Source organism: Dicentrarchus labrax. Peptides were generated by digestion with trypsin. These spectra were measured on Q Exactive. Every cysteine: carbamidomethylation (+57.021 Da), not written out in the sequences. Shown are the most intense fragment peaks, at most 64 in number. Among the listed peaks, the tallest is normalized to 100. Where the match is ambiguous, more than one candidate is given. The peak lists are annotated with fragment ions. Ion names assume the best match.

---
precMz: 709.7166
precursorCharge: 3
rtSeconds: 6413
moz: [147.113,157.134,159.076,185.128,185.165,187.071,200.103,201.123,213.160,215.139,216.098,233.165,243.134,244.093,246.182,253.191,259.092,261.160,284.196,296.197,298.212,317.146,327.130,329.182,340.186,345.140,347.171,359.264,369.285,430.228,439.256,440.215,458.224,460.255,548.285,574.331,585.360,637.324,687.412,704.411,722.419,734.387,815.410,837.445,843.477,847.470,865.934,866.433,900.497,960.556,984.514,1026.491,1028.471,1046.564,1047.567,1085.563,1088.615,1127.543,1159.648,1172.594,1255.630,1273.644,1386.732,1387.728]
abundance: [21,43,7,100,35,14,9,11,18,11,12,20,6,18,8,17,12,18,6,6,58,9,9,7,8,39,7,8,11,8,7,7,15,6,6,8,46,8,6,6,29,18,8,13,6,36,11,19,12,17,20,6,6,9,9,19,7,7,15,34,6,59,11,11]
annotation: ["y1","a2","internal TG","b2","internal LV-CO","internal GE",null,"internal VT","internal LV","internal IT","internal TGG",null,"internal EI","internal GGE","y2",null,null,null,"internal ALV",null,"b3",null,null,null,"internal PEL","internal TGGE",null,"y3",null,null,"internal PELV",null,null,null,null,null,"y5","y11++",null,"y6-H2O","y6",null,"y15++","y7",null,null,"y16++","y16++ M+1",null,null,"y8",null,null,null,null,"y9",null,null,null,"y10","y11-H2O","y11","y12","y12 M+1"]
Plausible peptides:
1) LALVTGGEITSTFDHPELVK	very strong, 99%
Modified residues: none
Molecular formula: C96H155N23O31
Calculated monoisotopic mass: 2126.1259 Da
Precursor mass error: +1.0 ppm
Backbone bonds with an ion: 15 of 19
Source protein: T-complex protein 1 subunit beta (cct2, A0A8C4HNT2)
Location: 324-343
Precursor neutral mass: 2126.128 Da
Order not shown by the fragments: L1-A2, G6-E8, P16-E17
Likely also present: IFAQIISVCVAAK, 2+, precursor 710.41. Ions: b2 261.16, b4 460.26, y5 548.29, y7 734.39, y8 847.47, y9 960.56, y10 1088.62, y11 1159.65